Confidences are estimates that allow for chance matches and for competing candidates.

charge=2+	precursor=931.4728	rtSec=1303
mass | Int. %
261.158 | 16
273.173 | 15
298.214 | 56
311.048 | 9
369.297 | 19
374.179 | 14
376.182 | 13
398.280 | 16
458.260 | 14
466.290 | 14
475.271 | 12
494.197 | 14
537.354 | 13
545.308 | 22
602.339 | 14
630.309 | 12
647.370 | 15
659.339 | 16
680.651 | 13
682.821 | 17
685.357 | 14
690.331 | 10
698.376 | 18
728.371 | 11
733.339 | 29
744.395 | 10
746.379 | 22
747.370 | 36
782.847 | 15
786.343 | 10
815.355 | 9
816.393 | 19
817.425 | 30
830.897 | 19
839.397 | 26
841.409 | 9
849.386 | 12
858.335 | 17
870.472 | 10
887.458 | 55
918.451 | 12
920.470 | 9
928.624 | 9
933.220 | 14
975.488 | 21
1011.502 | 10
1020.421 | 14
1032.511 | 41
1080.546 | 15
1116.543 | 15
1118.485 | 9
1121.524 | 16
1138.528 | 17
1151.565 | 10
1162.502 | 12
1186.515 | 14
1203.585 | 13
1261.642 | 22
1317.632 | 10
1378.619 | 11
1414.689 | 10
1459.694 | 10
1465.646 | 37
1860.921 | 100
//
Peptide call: LALVSGDSSGSAASGGAAAAGGK, 0.99
Modifications: none
Chemical formula: C75H128N24O31
Mass error: +7.1 ppm
Intensity explained: 39%
Bond coverage: 12 of 22
From protein: Uncharacterized protein (CHLRE_12g544600v5, A0A2K3D6M4)
Taxon: Chlamydomonas reinhardtii
Residues the ladder does not order: L1-A2, G6-S9, S11-A12, G21-K23
Annotation:
ion	m/z
y3	261.158
b3	298.214
y7	545.308
y9	659.339
y10-H2O	728.371
y19++	733.339
y10	746.379
y11	817.425
y21-NH3++	830.897
y21++	839.397
b10	887.458
y13	975.488
y14	1032.511
b13	1116.543
b14	1203.585
b16	1317.632
y18	1378.619
b18	1459.694
y19	1465.646

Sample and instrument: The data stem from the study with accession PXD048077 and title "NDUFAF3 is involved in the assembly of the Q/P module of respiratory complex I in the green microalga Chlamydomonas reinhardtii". Source species: Chlamydomonas reinhardtii. Experimental condition: material: purified mitochondria; extract: immunoprecipitation eluate. The proteins underwent trypsin digestion. Instrument for these spectra: Q Exactive.